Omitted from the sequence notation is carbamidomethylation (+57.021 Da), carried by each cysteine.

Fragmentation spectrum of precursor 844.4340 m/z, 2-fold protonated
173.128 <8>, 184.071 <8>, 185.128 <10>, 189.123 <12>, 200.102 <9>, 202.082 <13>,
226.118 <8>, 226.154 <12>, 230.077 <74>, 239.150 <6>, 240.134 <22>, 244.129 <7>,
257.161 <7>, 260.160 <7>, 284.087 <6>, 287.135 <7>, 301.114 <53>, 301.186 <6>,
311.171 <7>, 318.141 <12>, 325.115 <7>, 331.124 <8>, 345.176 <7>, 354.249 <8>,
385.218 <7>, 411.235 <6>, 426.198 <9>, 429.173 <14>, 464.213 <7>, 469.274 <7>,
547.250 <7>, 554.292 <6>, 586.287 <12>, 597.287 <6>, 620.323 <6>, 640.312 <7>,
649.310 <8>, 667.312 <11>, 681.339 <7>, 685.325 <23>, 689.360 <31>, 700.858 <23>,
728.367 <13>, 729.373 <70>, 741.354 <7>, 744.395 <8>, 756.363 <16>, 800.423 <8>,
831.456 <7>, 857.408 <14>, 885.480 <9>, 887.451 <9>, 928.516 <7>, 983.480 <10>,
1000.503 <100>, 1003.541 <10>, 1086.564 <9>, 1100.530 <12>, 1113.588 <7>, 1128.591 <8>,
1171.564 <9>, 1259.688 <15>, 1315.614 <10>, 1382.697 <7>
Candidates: {"NDAQKQATKDAGSIAGL": "99%"}
Modifications: none | Chemical formula: C69H118N22O27 | Matched intensity: 42% | Bond coverage: 11 of 16 | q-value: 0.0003 | From protein: Endoplasmic reticulum chaperone BiP homolog (hsp-4, P20163) | Location: 179-195 | Neutral mass: 1686.853 Da
Peak annotations: y(2) (189.123), a(2) (202.082), b(2) (230.077), y(3) (260.160), b(3)-NH3 (284.087), b(3) (301.114), internal-ATK (301.186), internal-DAGS (331.124), internal-TKD (345.176), internal-QKQ (385.218), b(4) (429.173), b(11) 2+ (586.287), b(13)-H2O 2+ (649.310), b(6)-H2O (667.312), b(6) (685.325), a(7) (728.367), b(7) (756.363), y(9) (831.456), b(8) (857.408), y(11) (1003.541), b(10) (1100.530), y(12)-H2O (1113.588), b(11) (1171.564), y(13) (1259.688), b(13) (1315.614)

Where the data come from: Biological source: Caenorhabditis elegans. The study asks whether the disordered C-terminal domain of the synaptonemal complex protein SYP-4 carries phosphorylation sites that regulate meiotic crossovers in C. elegans. HA-tagged SYP-4 was immunoprecipitated from meiotic nuclei of synchronised young adults (three biological replicates; two trypsin-digested, one chymotrypsin-digested) and analysed for phosphosites. There are no treatment or genotype comparisons. Sample details: strain: syp-4::ha(ie29); gfp::cosa-1(meIs8); genotype: HA-tagged SYP-4, GFP-tagged COSA-1; material: meiotic nuclei from germline; time: young adult (48 hours after L1); medium: peptone-enriched nematode growth medium with E. coli OP50; treatment: bait: anti-HA antibody (SYP-4::HA); extract: anti-HA immunoprecipitation, in-gel digestion. The peptides come from proteins digested with chymotrypsin.